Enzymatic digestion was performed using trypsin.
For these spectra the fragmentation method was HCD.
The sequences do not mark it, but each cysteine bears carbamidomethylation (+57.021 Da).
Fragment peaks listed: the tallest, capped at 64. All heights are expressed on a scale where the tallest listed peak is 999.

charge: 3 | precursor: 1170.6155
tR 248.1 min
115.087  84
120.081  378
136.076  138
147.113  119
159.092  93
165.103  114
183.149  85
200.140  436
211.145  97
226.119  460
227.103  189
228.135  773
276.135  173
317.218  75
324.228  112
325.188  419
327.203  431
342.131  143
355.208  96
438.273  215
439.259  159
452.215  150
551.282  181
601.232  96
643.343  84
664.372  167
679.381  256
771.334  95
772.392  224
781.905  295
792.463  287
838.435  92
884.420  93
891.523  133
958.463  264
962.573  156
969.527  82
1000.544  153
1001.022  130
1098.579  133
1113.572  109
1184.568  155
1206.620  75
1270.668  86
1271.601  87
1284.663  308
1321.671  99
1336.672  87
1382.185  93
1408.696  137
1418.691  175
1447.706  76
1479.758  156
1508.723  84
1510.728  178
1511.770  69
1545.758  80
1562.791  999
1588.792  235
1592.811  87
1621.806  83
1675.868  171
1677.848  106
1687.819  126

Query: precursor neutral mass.
It is 3508.825 Da, since (m/z − 1.00728) × 3 gives that value.

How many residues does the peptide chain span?
31 amino acid residues.

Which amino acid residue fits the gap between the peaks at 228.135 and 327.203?
Taking the difference yields 99.068, in agreement with valine (V), residue mass 99.068.

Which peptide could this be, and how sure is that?
NIVPIIDGFEWPEPQVLPEDMQAVLTFNGIK
Confidence: almost certain

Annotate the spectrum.
147.11,y1
317.22,y3
679.38,y6
792.46,y7
891.52,y8
962.57,y9
1336.67,y12
1562.79,y14
781.91,y14^2+
1675.87,y15
838.44,y15^2+
1000.54,y18^2+
1113.57,y20^2+
1206.62,y21^2+
228.14,b2
327.20,b3
969.53,b9
1098.58,b10
1284.66,b11
1510.73,b13
1447.71,y13-H2O
1545.76,y14-NH3
200.14,a2
183.15,internal-PI-CO
211.15,internal-PI
226.12,internal-PQ
227.10,internal-PE
324.23,internal-PII
325.19,internal-PQV
342.13,internal-PED
438.27,internal-PQVL
452.22,internal-PEPQ
551.28,internal-PEPQV
601.23,internal-PEDMQ
643.34,internal-PIIDGF
664.37,internal-PEPQVL
120.08,imm(F)
159.09,imm(W)

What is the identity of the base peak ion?
m/z 1562.791 is labelled y14, which refers to the last 14 residues (PEDMQAVLTFNGIK), charge 1+.